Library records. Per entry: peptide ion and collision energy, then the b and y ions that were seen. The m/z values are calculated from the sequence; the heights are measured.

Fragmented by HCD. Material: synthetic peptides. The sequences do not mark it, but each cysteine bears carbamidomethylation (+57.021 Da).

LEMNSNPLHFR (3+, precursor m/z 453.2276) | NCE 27
175.12	16	y1
230.13	2	y3(2+)
243.13	65	b2
322.19	21	y2
335.20	20	y5(2+)
392.22	9	y6(2+)
435.73	18	y7(2+)
459.25	44	y3
492.75	32	y8(2+)
558.27	91	y9(2+)
572.33	13	y4
622.80	35	y10(2+)
669.38	100	y5
689.29	3	b6
783.43	15	y6
870.46	26	y7
984.50	15	y8

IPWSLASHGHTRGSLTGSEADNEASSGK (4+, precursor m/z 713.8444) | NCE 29
147.11	16	y1
204.13	22	y2
211.14	33	b2
225.12	4	y5(2+)
291.17	27	y3
378.20	41	y4
397.22	6	b3
439.70	8	y9(2+)
449.24	54	y5
475.25	4	b9(2+)
484.26	6	b4
578.28	56	y6
615.98	19	b18(3+)
635.30	6	y19(3+)
659.00	20	b19(3+)
682.68	14	b20(3+)
692.32	55	y7
699.99	7	y21(3+)
721.02	23	b21(3+)
744.38	14	b14(2+)
752.68	7	y23(3+)
759.03	10	b22(3+)
790.37	20	y24(3+)
800.92	7	b15(2+)
807.35	84	y8
819.38	66	y25(3+)
833.39	14	y17(2+)
878.39	73	y9
879.96	11	b17(2+)
881.41	100	y26(3+)
883.91	16	y18(2+)
913.76	63	y27(3+)
923.47	12	b18(2+)
952.44	10	y19(2+)
980.95	20	y20(2+)
987.99	22	b19(2+)
1007.43	16	y10
1023.51	8	b20(2+)
1093.00	10	y22(2+)
1151.48	10	y12
1228.57	10	y25(2+)

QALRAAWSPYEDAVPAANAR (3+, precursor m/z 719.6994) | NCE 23
175.12	1	y1
200.10	1	b2
300.17	24	y6(2+)
349.70	3	y7(2+)
360.20	1	y3
431.24	2	y4
442.73	1	y9(2+)
442.74	1	b8(2+)
469.29	1	b4
491.27	2	b9(2+)
502.27	2	y5
540.33	1	b5
572.80	3	b10(2+)
599.33	100	y6
611.36	2	b6
637.31	12	y12(2+)
637.32	12	b11(2+)
680.83	2	y13(2+)
694.83	15	b12(2+)
698.39	10	y7
730.35	35	b13(2+)
769.43	5	y8
779.89	12	b14(2+)
797.44	9	b7
884.46	19	y9
884.47	19	b8
1013.50	4	y10
1144.59	2	b10
1176.56	1	y11
1273.62	2	y12
1273.63	2	b11
1459.70	1	b13
1558.76	3	b14

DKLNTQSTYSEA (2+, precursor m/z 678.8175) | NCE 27
219.10	50	y2
244.13	23	b2
306.13	95	y3
350.68	3	b6(2+)
357.21	19	b3
444.72	2	b8(2+)
469.19	34	y4
471.26	37	b4
526.26	8	b9(2+)
569.77	25	b10(2+)
572.30	20	b5
634.29	10	b11(2+)
657.27	22	y6
700.36	52	b6
785.33	10	y7
787.39	29	b7
886.38	9	y8
888.44	65	b8
1000.42	3	y9
1051.51	100	b9
1113.51	3	y10
1138.54	64	b10
1267.58	8	b11

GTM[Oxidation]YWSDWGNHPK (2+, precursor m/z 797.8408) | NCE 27
147.11	1	y1
244.17	36	y2
306.11	35	b3
381.22	9	y3
469.18	20	b4
495.27	3	y4
552.29	23	y5
563.76	2	y9(2+)
645.29	9	y10(2+)
655.25	18	b5
718.81	30	y11(2+)
738.37	42	y6
742.29	3	b6
853.40	30	y7
857.31	8	b7
940.43	100	y8
1126.51	59	y9
1289.57	38	y10
1351.52	11	b11

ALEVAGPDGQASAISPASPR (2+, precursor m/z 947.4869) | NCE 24
175.12	1	y1
185.13	16	b2
272.17	27	y2
314.17	47	b3
359.20	15	y3
413.24	33	b4
430.24	2	y4
484.28	34	b5
527.29	75	y5
541.30	23	b6
614.33	100	y6
638.35	1	b7
677.34	33	y14(2+)
705.85	69	y15(2+)
727.41	20	y7
741.37	53	y16(2+)
753.38	5	b8
790.90	33	y17(2+)
798.45	17	y8
810.40	4	b9
855.43	10	y18(2+)
885.48	32	y9
911.97	1	y19(2+)
938.46	23	b10
956.52	34	y10
1009.49	12	b11
1084.57	7	y11
1096.53	7	b12
1141.60	16	y12
1167.56	8	b13
1256.62	3	y13
1280.65	22	b14
1353.68	55	y14
1367.68	14	b15
1410.70	85	y15
1464.73	1	b16
1481.73	41	y16
1535.77	3	b17
1580.80	4	y17
1622.80	3	b18
1709.85	1	y18

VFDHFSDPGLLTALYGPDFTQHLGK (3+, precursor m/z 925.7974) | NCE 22
147.11	5	y1
204.13	13	y2
317.22	6	y3
454.28	10	y4
499.23	6	b4
521.77	18	y9(2+)
550.28	35	y10(2+)
558.26	7	b10(2+)
614.80	14	b11(2+)
631.81	28	y11(2+)
646.30	7	b5
665.33	29	b12(2+)
688.35	15	y12(2+)
700.85	44	b13(2+)
723.87	13	y13(2+)
757.39	58	b14(2+)
774.40	11	y14(2+)
830.45	19	y7
838.92	20	b15(2+)
848.36	15	b7
867.43	22	b16(2+)
964.52	31	y18(2+)
1042.53	100	y9
1099.55	70	y10
1115.52	15	b10
1139.08	14	y21(2+)
1228.60	11	b11
1262.62	55	y11
1286.63	10	b23(2+)
1375.70	11	y12
1400.68	14	b13
1513.77	10	b14
1676.83	8	b15

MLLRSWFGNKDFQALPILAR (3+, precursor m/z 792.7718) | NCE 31
175.12	19	y1
245.13	44	b2
246.16	5	y2
285.19	6	y5(2+)
358.22	10	b3
359.24	5	y3
514.32	10	b4
569.38	100	y5
601.35	4	b5
636.38	4	y11(2+)
674.85	55	b11(2+)
682.46	34	y6
748.38	16	b12(2+)
753.50	73	y7
787.43	43	b6
795.44	4	y14(2+)
812.41	5	b13(2+)
881.56	39	y8
904.47	6	b15(2+)
934.50	28	b7
991.52	14	b8
1009.54	4	b17(2+)
1028.63	45	y9
1066.59	5	y18(2+)
1105.56	27	b9
1143.65	32	y10
1233.66	7	b10
1348.68	8	b11

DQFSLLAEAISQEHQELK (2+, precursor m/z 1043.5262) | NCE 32
147.11	7	y1
244.09	100	b2
260.20	8	y2
389.24	6	y3
391.16	34	b3
478.19	25	b4
517.30	11	y4
591.28	15	b5
654.36	36	y5
704.36	14	b6
748.39	4	y13(2+)
775.40	9	b7
783.40	15	y6
804.93	5	y14(2+)
848.45	2	y15(2+)
904.44	7	b8
911.46	11	y7
975.48	10	b9
998.49	62	y8
1111.57	32	y9
1182.61	47	y10
1311.65	45	y11
1382.69	70	y12
1495.78	37	y13
1608.86	9	y14
1695.89	11	y15
1697.81	3	b15

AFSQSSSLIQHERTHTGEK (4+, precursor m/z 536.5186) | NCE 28
147.11	2	y1
219.11	23	b2
306.14	4	b3
333.18	2	y3
434.22	3	y4
445.90	2	y11(3+)
479.24	2	y8(2+)
483.59	2	y12(3+)
512.60	5	y13(3+)
541.61	7	y14(3+)
547.77	9	y9(2+)
570.62	24	b15(3+)
570.62	24	y15(3+)
571.28	9	y5
611.80	15	y10(2+)
613.31	6	y16(3+)
642.32	37	y17(3+)
668.34	19	y11(2+)
672.33	1	y6
691.34	6	y18(3+)
724.88	9	y12(2+)
768.40	20	y13(2+)
811.92	29	y14(2+)
828.43	1	y7
855.42	100	b15(2+)
855.43	100	y15(2+)
919.46	2	y16(2+)